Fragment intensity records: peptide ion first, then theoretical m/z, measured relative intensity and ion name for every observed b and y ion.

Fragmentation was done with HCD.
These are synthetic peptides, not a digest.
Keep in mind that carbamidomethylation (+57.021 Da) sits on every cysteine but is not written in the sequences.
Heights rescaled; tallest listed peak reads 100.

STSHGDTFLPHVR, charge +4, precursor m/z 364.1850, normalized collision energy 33
175.119 : 19 "y1"
189.087 : 4 "b2"
206.127 : 11 "y3^2"
207.093 : 2 "b4^2"
254.653 : 27 "y4^2"
274.187 : 13 "y2"
311.195 : 1 "y5^2"
393.540 : 1 "y10^3"
411.246 : 27 "y3"
422.551 : 1 "y11^3"
435.253 : 1 "y7^2"
470.199 : 1 "b5"
508.299 : 100 "y4"
621.383 : 9 "y5"
686.274 : 1 "b7"
768.452 : 2 "y6"
869.499 : 1 "y7"
984.526 : 1 "y8"
1041.548 : 1 "y9"

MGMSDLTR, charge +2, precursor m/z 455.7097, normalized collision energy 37
175.119 : 71 "y1"
189.069 : 30 "b2"
276.167 : 9 "y2"
389.251 : 55 "y3"
504.278 : 18 "y4"
591.310 : 60 "y5"
722.350 : 24 "y6"
779.372 : 100 "y7"

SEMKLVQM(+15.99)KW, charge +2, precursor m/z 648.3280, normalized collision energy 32
205.097 : 51 "y1"
217.082 : 100 "b2"
333.192 : 54 "y2"
348.122 : 13 "b3"
408.718 : 7 "b7^2"
474.770 : 18 "y7^2"
476.217 : 17 "b4"
480.228 : 30 "y3"
482.236 : 7 "b8^2"
540.291 : 42 "y8^2"
546.283 : 10 "b9^2"
589.301 : 63 "b5"
608.286 : 22 "y4"
688.370 : 54 "b6"
707.354 : 34 "y5"
816.428 : 24 "b7"
820.439 : 52 "y6"
948.534 : 30 "y7"
963.464 : 21 "b8"
1079.574 : 16 "y8"
1091.559 : 21 "b9"

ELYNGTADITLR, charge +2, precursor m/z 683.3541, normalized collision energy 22
175.119 : 16 "y1"
243.134 : 71 "b2"
288.203 : 15 "y2"
389.251 : 58 "y3"
406.197 : 25 "b3"
423.738 : 1 "y8^2"
480.759 : 15 "y9^2"
502.335 : 23 "y4"
520.240 : 15 "b4"
562.291 : 98 "y10^2"
577.262 : 7 "b5"
617.362 : 49 "y5"
618.833 : 9 "y11^2"
678.309 : 6 "b6"
688.399 : 83 "y6"
749.346 : 3 "b7"
789.446 : 41 "y7"
846.468 : 100 "y8"
864.373 : 3 "b8"
960.511 : 98 "y9"
977.457 : 4 "b9"
1078.505 : 1 "b10"
1123.574 : 60 "y10"
1191.589 : 1 "b11"

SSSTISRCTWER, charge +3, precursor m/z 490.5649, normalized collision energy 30
175.071 : 14 "b2"
175.119 : 19 "y1"
454.214 : 2 "y6^2"
490.241 : 100 "y3"
497.730 : 25 "y7^2"
554.272 : 33 "y8^2"
604.796 : 38 "y9^2"
648.312 : 92 "y10^2"
691.828 : 19 "y11^2"
751.319 : 2 "y5"

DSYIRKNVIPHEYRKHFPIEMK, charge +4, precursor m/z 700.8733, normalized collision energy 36
147.113 : 89 "y1"
203.066 : 12 "b2"
278.153 : 55 "y2"
366.130 : 8 "b3"
407.196 : 14 "y3"
439.230 : 34 "b7^2"
451.234 : 6 "y7^2"
488.764 : 27 "b8^2"
538.945 : 7 "y12^3"
539.279 : 14 "b13^3"
545.306 : 8 "b9^2"
571.296 : 28 "y13^3"
617.333 : 46 "y5"
635.315 : 9 "b5"
662.362 : 19 "b11^2"
674.863 : 7 "y10^2"
739.385 : 17 "y11^2"
763.410 : 16 "b6"
764.401 : 22 "y6"
798.766 : 7 "b19^3"
807.914 : 28 "y12^2"
808.415 : 19 "b13^2"
812.455 : 12 "y19^3"
841.780 : 9 "b20^3"
856.440 : 100 "y13^2"
877.453 : 15 "b7"
976.521 : 19 "b8"
1089.605 : 15 "b9"